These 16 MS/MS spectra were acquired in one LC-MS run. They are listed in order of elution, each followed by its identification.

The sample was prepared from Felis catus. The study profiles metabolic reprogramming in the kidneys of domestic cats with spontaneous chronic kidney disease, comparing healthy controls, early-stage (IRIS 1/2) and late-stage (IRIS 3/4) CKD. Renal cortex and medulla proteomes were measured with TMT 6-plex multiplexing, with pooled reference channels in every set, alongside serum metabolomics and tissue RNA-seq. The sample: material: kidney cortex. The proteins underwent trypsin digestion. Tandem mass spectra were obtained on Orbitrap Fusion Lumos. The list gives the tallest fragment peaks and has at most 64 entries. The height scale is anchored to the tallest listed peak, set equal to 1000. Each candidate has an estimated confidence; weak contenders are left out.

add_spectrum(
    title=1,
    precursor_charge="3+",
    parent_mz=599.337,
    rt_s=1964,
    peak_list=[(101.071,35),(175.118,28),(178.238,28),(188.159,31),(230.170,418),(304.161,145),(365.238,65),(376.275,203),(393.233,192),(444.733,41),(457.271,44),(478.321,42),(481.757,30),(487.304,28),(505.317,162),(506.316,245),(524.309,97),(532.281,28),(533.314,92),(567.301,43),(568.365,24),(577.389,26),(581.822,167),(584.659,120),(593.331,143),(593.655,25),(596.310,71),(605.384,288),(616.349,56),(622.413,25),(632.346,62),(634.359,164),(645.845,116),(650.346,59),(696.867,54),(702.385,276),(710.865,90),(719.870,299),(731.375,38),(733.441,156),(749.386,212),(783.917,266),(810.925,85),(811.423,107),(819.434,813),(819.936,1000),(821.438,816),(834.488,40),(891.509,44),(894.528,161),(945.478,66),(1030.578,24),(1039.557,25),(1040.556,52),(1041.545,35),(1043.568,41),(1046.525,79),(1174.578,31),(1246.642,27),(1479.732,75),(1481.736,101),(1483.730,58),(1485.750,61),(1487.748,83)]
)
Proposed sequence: (tmt)-YLVQTGRDEEK(tmt)
Certainty: near certain
Annotated peaks:
ion	m/z
y1	376.28
y2	505.32
y3	634.36
y4	749.39
y6^2	481.76
y7^2	532.28
y8^2	596.31
y9^2	645.85
y10^2	702.39
b1	393.23
b2	506.32
b3	605.38
b4	733.44
b5	834.49
b6	891.51
b7^2	524.31
b8^2	581.82
b10^2	710.87
y2-H2O	487.30
y3-H2O	616.35
y4-H2O	731.38
y5-NH3^2	444.73
y6-NH3	945.48
y7-NH3	1046.53
y8-NH3	1174.58
b7-NH3	1030.58
a1	365.24
a2	478.32
a3	577.39
prec-H2O^3	593.33
prec-NH3^3	593.66
Q immonium	101.07
tag ion	230.17

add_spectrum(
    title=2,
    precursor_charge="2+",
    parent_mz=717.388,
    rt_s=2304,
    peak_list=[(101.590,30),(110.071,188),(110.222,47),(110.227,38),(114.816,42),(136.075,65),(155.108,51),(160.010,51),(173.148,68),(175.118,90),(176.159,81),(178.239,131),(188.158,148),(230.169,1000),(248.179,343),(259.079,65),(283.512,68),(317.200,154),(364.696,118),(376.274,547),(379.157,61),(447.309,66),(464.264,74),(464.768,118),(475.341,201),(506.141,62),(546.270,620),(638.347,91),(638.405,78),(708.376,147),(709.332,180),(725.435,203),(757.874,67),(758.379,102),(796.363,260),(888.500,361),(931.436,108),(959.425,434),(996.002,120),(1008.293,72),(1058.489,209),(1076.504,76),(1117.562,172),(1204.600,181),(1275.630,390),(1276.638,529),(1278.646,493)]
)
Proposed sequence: (tmt)-SGGDYSYVK(tmt)
Certainty: near certain
Annotated peaks:
ion	m/z
y1	376.27
y2	475.34
y3	638.41
y4	725.44
y5	888.50
y8	1117.56
b1	317.20
b4	546.27
b5	709.33
b6	796.36
b7	959.43
b8	1058.49
a7	931.44
prec-H2O^2	708.38
Y immonium	136.08
tag ion	230.17

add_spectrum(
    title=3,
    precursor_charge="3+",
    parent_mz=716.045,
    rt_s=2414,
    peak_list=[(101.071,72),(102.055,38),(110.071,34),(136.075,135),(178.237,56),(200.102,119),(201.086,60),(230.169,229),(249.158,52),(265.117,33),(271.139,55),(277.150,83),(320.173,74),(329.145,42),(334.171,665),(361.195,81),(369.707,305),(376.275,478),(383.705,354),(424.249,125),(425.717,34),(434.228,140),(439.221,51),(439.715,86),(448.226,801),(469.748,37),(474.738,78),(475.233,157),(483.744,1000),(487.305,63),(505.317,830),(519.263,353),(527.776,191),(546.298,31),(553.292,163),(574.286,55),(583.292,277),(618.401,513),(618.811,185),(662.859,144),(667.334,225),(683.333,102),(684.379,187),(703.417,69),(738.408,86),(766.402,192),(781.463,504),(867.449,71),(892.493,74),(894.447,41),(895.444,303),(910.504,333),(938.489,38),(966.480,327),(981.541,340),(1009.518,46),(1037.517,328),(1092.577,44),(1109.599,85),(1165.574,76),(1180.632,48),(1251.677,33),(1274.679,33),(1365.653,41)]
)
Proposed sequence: (tmt)-GHENVEAAQAEYIEK(tmt)
Certainty: near certain
Annotated peaks:
ion	m/z
y1	376.28
y2	505.32
y3	618.40
y4	781.46
y5	910.50
y6	981.54
y7	1109.60
y8	1180.63
y9	1251.68
b2	424.25
b3	553.29
b3^2	277.15
b4	667.33
b4^2	334.17
b5	766.40
b5^2	383.71
b6	895.44
b6^2	448.23
b7	966.48
b7^2	483.74
b8	1037.52
b8^2	519.26
b9	1165.57
b9^2	583.29
b10^2	618.81
b11	1365.65
b11^2	683.33
y2-H2O	487.31
y5-H2O	892.49
y7-NH3	1092.58
y7-H2O^2	546.30
b6-H2O^2	439.22
b6-NH3^2	439.72
b7-H2O^2	474.74
b7-NH3^2	475.23
b9-H2O^2	574.29
a5	738.41
a6	867.45
a7	938.49
a8	1009.52
internal AQ	200.10
internal EA	201.09
internal AAQ	271.14
internal QAE	329.15
Q immonium	101.07
E immonium	102.06
H immonium	110.07
Y immonium	136.08
tag ion	230.17

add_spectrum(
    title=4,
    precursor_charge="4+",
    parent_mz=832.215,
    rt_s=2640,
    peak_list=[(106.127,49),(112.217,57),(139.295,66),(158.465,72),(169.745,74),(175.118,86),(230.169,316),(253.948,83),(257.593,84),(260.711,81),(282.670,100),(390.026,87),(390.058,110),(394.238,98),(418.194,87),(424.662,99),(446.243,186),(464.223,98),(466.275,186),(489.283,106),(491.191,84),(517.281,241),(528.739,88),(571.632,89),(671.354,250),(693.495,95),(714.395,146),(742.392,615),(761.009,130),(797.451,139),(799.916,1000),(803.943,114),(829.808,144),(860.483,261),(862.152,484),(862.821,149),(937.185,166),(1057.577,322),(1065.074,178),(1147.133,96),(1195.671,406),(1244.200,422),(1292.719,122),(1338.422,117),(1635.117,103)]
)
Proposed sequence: (tmt)-SEAPGAPPPSEK(tmt)PVGELGSQEK(tmt)PPPR
Certainty: very likely
Annotated peaks:
ion	m/z
y1	175.12
y4	466.28
y14^2	860.48
y18^2	1195.67
y18^3	797.45
y19^2	1244.20
y19^3	829.81
y20^2	1292.72
y20^3	862.15
y23^3	937.19
b2	446.24
b3	517.28
b5	671.35
b6	742.39
b12^2	803.94
a3	489.28
a6	714.40
tag ion	230.17

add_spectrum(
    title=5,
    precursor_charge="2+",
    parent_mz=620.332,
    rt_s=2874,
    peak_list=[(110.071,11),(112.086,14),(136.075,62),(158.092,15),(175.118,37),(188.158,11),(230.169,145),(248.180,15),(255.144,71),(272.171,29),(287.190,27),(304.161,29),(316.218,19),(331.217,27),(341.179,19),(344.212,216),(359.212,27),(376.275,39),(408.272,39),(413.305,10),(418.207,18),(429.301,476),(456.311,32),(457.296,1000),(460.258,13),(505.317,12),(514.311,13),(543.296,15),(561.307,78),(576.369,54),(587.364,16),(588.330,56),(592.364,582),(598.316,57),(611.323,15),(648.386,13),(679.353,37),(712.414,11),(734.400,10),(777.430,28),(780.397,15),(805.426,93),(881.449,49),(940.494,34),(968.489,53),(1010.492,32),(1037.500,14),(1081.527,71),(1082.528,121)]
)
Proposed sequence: (tmt)-ETTPFYPR
Certainty: near certain
Annotated peaks:
ion	m/z
y1	175.12
y2	272.17
y5	679.35
y6	780.40
y7	881.45
b1	359.21
b2	460.26
b3	561.31
b5	805.43
b6	968.49
y1-NH3	158.09
y2-NH3	255.14
y3-NH3	418.21
b3-H2O	543.30
a1	331.22
a5	777.43
a6	940.49
prec-H2O^2	611.32
R-NH3 immonium	112.09
Y immonium	136.08
tag ion	230.17

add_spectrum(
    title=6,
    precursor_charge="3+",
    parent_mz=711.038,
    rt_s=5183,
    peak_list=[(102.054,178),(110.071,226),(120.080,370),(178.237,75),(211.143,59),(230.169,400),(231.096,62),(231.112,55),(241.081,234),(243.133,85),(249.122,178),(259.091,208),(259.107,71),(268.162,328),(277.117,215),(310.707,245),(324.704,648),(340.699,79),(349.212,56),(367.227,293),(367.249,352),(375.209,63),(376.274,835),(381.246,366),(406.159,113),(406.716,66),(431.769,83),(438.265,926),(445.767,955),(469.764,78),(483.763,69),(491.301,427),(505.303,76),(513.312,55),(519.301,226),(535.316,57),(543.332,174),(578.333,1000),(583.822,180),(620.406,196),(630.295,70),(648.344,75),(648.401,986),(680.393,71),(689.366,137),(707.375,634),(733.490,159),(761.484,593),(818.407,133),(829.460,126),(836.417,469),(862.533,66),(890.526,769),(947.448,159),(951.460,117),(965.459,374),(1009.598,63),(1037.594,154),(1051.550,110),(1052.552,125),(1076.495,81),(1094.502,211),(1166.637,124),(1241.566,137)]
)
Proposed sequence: (tmt)-HAPLIEFEEEESDK(tmt)
Certainty: near certain
Annotated peaks:
ion	m/z
y1	376.27
y2	491.30
y3	578.33
y4	707.38
y5	836.42
y6	965.46
y7	1094.50
y8	1241.57
b1	367.23
b2	438.27
b3	535.32
b3^2	268.16
b4	648.40
b4^2	324.70
b5	761.48
b5^2	381.25
b6	890.53
b6^2	445.77
b7	1037.59
b7^2	519.30
b8	1166.64
b8^2	583.82
b9^2	648.34
y4-H2O	689.37
y5-H2O	818.41
y6-H2O	947.45
y7-H2O	1076.50
a4	620.41
a5	733.49
a6	862.53
a7	1009.60
internal PL	211.14
internal EE-CO	231.10
internal EE-H2O	241.08
internal IE	243.13
internal EF-CO	249.12
internal EE	259.09
internal EF-H2O	259.11
internal EF	277.12
internal EFE	406.16
E immonium	102.05
H immonium	110.07
F immonium	120.08
tag ion	230.17

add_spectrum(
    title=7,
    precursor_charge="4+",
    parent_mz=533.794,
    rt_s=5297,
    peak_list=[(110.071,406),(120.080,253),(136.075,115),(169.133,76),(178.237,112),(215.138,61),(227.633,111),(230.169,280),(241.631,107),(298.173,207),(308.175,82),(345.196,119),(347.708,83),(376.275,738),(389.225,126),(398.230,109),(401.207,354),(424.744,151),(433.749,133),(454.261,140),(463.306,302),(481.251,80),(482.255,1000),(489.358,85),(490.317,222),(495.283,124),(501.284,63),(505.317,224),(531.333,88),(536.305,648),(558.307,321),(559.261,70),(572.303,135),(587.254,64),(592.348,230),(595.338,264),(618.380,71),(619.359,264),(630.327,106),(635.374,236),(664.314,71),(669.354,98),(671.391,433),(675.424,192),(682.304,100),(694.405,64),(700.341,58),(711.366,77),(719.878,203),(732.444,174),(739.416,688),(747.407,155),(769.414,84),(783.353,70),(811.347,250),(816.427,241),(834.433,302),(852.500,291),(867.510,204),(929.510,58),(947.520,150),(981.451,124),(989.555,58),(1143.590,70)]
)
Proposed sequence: (tmt)-DHLVTAYNHLFESK(tmt)
Certainty: near certain
Annotated peaks:
ion	m/z
y1	376.28
y2	463.31
y3	592.35
y4	739.42
y5	852.50
y6	989.56
y6^2	495.28
y9^2	669.35
y10^2	719.88
y11^2	769.41
b1	345.20
b2	482.26
b2^2	241.63
b3	595.34
b3^2	298.17
b4	694.41
b4^2	347.71
b5^2	398.23
b6^2	433.75
b8	1143.59
b8^2	572.30
y10-NH3^2	711.37
b5-H2O^2	389.23
b6-H2O^2	424.74
a2	454.26
H immonium	110.07
F immonium	120.08
Y immonium	136.08
tag ion	230.17

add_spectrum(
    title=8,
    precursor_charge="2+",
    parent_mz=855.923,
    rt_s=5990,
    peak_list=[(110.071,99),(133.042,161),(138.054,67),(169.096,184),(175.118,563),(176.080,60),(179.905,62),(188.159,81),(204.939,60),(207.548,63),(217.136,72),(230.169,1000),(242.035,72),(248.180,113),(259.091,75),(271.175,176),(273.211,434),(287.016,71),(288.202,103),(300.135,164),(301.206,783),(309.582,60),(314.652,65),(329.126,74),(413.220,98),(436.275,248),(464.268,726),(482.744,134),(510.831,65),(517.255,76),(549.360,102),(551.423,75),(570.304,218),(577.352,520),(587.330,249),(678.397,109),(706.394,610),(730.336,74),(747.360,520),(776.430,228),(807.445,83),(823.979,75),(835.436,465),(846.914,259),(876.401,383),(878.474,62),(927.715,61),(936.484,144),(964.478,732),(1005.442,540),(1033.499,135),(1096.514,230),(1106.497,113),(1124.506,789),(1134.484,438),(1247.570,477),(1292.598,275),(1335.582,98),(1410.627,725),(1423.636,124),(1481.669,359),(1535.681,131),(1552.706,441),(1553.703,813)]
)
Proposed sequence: (tmt)-AYLEEEC(cam)PAMLR
Certainty: near certain
Annotated peaks:
ion	m/z
y1	175.12
y2	288.20
y5	587.33
y6	747.36
y7	876.40
y8	1005.44
y9	1134.48
y10	1247.57
y11	1410.63
b1	301.21
b2	464.27
b3	577.35
b4	706.39
b5	835.44
b6	964.48
b7	1124.51
b9	1292.60
b10	1423.64
y2-NH3	271.18
y5-NH3	570.30
y6-NH3	730.34
b7-H2O	1106.50
a1	273.21
a2	436.28
a3	549.36
a4	678.40
a5	807.45
a6	936.48
a7	1096.51
prec-H2O^2	846.91
internal PA	169.10
internal EE	259.09
internal PAM	300.14
internal C(cam)PA	329.13
internal PAML	413.22
C(cam) immonium	133.04
tag ion	230.17

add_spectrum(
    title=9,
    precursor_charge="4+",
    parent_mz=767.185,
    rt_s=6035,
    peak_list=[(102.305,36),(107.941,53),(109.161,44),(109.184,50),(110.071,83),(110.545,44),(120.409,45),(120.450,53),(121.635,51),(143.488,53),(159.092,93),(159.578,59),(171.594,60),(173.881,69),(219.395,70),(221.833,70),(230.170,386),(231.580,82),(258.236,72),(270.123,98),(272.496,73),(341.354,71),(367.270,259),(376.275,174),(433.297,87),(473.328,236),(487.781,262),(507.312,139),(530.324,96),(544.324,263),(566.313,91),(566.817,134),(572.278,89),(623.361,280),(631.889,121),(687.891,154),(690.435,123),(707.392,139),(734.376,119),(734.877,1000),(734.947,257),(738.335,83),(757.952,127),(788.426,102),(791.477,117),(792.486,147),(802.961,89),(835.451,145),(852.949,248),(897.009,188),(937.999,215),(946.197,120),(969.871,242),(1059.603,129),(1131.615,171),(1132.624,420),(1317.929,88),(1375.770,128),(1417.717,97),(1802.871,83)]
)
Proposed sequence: (tmt)-EK(tmt)EELWTSNEVALETDK(tmt)K(tmt)
Certainty: near certain
Annotated peaks:
ion	m/z
y1	376.28
y2^2	367.27
y7^2	631.89
y10^2	802.96
y12^2	897.01
b4^2	487.78
b5^2	544.32
b7^2	687.89
b9^2	788.43
b10^2	852.95
b12^2	938.00
W immonium	159.09
tag ion	230.17

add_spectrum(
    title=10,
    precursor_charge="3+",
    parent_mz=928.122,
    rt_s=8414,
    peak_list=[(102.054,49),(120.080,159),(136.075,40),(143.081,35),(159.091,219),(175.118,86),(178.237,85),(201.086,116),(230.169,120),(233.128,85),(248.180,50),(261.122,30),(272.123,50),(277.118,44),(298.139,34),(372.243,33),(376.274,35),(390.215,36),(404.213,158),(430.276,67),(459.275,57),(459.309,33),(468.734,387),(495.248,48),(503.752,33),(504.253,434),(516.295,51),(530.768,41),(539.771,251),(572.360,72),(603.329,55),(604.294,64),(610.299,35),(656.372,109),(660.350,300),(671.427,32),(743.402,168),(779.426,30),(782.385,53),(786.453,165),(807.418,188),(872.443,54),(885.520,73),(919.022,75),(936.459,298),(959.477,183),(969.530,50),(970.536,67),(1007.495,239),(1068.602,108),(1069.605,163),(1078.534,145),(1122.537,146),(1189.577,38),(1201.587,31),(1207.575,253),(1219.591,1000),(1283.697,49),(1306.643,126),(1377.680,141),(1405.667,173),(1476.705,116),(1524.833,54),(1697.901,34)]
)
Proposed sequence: (tmt)-AAGSSGFEAAEVAWPYSESPEALAR
Certainty: near certain
Annotated peaks:
ion	m/z
y1	175.12
y4	430.28
y6	656.37
y7	743.40
y8	872.44
y9	959.48
y10	1122.54
y11	1219.59
y11^2	610.30
y12	1405.67
y13	1476.71
b2	372.24
b4	516.30
b5	603.33
b6	660.35
b7	807.42
b8	936.46
b9	1007.50
b10	1078.53
b11	1207.58
b12	1306.64
b13	1377.68
y11-H2O	1201.59
a7	779.43
internal AA	143.08
internal EA	201.09
internal PY-CO	233.13
internal PY	261.12
internal EAA	272.12
internal FE	277.12
internal PEA	298.14
E immonium	102.05
F immonium	120.08
Y immonium	136.08
W immonium	159.09
tag ion	230.17

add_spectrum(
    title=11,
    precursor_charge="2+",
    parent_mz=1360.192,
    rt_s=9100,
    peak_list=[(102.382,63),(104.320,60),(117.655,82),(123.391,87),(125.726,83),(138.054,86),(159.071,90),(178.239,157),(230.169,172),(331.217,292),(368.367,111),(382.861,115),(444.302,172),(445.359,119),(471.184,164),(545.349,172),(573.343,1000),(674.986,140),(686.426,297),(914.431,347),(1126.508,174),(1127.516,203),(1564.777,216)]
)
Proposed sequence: (tmt)-TLEIPGNSDPNIIPDGDFSSFVR
Certainty: very likely
Annotated peaks:
ion	m/z
y8	914.43
y10	1126.51
b1	331.22
b2	444.30
b3	573.34
b4	686.43
a3	545.35
internal PGNSD	471.18
tag ion	230.17
y10+i	1127.52

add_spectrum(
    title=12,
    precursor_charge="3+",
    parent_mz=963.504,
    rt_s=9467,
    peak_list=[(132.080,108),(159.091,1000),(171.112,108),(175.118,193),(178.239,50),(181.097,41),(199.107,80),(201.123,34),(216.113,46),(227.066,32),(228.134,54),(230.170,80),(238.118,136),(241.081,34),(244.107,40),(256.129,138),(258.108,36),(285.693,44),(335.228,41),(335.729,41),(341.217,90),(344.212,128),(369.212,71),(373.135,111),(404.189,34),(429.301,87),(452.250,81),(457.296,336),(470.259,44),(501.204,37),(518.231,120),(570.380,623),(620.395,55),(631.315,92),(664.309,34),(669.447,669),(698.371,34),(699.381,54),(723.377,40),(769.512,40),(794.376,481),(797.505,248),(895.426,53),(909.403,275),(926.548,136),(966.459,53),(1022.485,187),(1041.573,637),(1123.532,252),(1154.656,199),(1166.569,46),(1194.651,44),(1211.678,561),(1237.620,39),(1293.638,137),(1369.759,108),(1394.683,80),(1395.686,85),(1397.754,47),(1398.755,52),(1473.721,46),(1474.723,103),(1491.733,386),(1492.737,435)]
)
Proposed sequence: (tmt)-NILVQEDLGWPTGLTIDYLNNDR
Certainty: near certain
Annotated peaks:
ion	m/z
y1	175.12
y3	404.19
y4	518.23
y5	631.32
y6	794.38
y7	909.40
y8	1022.49
y9	1123.53
y11	1293.64
y12	1394.68
y13	1491.73
b1	344.21
b2	457.30
b3	570.38
b4	669.45
b5	797.51
b6	926.55
b7	1041.57
b8	1154.66
b9	1211.68
b10	1397.75
y4-NH3	501.20
y13-H2O	1473.72
y13-NH3	1474.72
b9-NH3	1194.65
a2	429.30
a5	769.51
a10	1369.76
internal LG	171.11
internal PT-H2O	181.10
internal PT	199.11
internal GW-CO	216.11
internal VQ	228.13
internal PTG-H2O	238.12
internal GW	244.11
internal PTG	256.13
internal QE	258.11
internal LVQ	341.22
internal PTGL	369.21
internal QED	373.14
internal LVQE	470.26
W immonium	159.09
tag ion	230.17
y12+i	1395.69
b10+i	1398.76
y13+i	1492.74

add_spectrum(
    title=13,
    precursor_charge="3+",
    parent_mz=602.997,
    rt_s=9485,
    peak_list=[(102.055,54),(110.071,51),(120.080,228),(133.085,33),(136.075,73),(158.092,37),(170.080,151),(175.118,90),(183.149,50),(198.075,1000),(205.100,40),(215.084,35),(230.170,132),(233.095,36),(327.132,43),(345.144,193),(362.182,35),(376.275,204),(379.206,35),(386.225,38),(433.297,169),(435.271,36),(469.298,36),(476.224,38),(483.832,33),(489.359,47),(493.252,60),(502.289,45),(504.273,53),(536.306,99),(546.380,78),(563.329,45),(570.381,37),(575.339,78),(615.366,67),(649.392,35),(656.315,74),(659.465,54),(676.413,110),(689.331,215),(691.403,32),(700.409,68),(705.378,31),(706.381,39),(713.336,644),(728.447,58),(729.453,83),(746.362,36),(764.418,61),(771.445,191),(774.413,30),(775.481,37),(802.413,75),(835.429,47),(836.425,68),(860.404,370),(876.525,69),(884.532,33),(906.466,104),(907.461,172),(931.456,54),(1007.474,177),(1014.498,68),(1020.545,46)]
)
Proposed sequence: (tmt)-TQDDLETVLQLFR
Certainty: near certain
Annotated peaks:
ion	m/z
y1	175.12
y3	435.27
y4	563.33
y5	676.41
y6	775.48
y7	876.53
b4	689.33
b5	802.41
b6	931.46
y1-NH3	158.09
b7-H2O	1014.50
a5	774.41
E immonium	102.06
F immonium	120.08
tag ion	230.17

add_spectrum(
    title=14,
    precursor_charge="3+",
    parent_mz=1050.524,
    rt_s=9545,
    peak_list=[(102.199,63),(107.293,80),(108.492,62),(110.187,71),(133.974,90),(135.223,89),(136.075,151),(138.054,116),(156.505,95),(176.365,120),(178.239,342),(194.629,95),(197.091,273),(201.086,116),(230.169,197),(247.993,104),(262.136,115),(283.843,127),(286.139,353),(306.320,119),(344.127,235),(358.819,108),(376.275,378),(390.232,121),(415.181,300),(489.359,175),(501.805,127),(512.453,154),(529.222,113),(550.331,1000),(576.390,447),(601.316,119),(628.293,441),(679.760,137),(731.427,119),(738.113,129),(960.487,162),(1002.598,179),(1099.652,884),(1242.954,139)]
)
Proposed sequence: (ac)-TAAENVC(cam)YTLINVPMDSEPPSEISLK(tmt)
Certainty: very likely
Annotated peaks:
ion	m/z
y1	376.28
y2	489.36
y3	576.39
y7	1002.60
y7^2	501.81
y8	1099.65
y8^2	550.33
b3	286.14
b4	415.18
b5	529.22
b6	628.29
b2-H2O	197.09
internal AE	201.09
internal PMD	344.13
Y immonium	136.08
tag ion	230.17

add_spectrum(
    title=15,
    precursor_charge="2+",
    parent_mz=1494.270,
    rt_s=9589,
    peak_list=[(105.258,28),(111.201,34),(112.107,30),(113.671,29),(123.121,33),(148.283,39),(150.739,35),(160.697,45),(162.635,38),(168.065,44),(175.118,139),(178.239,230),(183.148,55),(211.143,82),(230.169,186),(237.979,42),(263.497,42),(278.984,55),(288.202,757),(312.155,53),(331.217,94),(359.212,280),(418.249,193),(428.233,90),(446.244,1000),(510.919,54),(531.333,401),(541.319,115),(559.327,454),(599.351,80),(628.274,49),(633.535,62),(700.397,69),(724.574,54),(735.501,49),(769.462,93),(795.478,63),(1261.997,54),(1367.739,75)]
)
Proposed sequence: (tmt)-ESIPLTFSEDC(cam)LYLNIYTPVDLR
Certainty: very likely
Annotated peaks:
ion	m/z
y1	175.12
y2	288.20
y5	599.35
y6	700.40
b1	359.21
b2	446.24
b3	559.33
b5	769.46
b2-H2O	428.23
b3-H2O	541.32
a1	331.22
a2	418.25
a3	531.33
internal IP-CO	183.15
internal IP	211.14
internal PVD	312.16
tag ion	230.17

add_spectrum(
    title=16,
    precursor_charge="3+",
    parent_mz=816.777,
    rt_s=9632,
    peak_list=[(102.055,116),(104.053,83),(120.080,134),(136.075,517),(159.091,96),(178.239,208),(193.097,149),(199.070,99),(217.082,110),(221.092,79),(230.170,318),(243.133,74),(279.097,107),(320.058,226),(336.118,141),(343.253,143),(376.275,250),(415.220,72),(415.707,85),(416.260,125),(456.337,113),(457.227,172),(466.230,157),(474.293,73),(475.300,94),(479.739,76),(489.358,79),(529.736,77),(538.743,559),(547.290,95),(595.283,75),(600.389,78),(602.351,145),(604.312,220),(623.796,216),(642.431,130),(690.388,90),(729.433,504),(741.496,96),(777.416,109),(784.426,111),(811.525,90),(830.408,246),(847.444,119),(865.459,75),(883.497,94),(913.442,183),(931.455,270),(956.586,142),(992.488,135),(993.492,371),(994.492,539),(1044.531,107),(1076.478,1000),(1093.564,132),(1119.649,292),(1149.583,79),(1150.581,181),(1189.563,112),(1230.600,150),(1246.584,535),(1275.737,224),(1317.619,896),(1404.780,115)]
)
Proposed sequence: (tmt)-STEGPETIEGVYNTVLLAIGR
Certainty: near certain
Annotated peaks:
ion	m/z
y4	416.26
y6	642.43
y7	741.50
y9	956.59
y10	1119.65
y12	1275.74
y13	1404.78
b3	547.29
b4	604.31
b6	830.41
b7	931.46
b8	1044.53
b10	1230.60
b7-H2O	913.44
E immonium	102.06
Y immonium	136.08
tag ion	230.17